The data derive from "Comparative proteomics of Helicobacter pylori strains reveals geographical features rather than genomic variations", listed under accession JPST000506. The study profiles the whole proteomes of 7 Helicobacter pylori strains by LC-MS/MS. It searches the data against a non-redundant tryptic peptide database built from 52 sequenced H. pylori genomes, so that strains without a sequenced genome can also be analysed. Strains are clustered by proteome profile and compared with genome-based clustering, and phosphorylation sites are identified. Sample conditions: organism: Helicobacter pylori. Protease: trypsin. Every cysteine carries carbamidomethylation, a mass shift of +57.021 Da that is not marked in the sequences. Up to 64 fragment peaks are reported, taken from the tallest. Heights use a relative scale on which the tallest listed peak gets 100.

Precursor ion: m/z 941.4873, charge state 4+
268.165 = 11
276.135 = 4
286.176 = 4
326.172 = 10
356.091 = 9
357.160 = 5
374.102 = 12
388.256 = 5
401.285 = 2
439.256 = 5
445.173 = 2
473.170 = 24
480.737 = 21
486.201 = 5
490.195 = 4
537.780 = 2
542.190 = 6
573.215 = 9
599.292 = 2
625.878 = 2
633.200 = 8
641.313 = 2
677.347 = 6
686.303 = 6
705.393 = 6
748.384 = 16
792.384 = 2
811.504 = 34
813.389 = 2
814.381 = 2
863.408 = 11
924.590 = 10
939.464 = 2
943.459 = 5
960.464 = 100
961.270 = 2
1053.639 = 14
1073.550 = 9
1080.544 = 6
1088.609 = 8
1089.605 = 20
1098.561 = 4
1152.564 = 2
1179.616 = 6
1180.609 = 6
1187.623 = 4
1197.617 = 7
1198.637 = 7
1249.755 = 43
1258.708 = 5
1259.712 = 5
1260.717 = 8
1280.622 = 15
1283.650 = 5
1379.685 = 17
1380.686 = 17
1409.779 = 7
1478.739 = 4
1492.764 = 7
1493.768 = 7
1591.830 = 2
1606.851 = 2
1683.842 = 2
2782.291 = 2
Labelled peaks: 268.165 b3-H2O, 286.176 b3, 326.172 int LPD, 388.256 y3, 439.256 int VPIE, 480.737 y9^2, 573.215 int PDASSD, 677.347 y6, 748.384 y7, 863.408 y8, 960.464 y9, 1073.550 y10, 1080.544 b10-H2O, 1098.561 b10, 1179.616 b11-H2O, 1180.609 b11-NH3, 1283.650 y23^2
Assignment: VSVVFQSFGFVPIETPHLEYAQTLLPDASSDIQK
ID confidence: 90%
Chemical formula: C174H264N40O53 | Calculated monoisotopic mass: 3761.9192 Da | Matched intensity: 39% | Bond coverage: 9 of 33 | From protein: Histidine--tRNA ligase (hisS, P56455) | Protein positions: 28-61 | Measured neutral mass: 3761.920 Da | Order taken from the database: V1-V3, V4-F10, P12-L24, S29-D31, I32-K34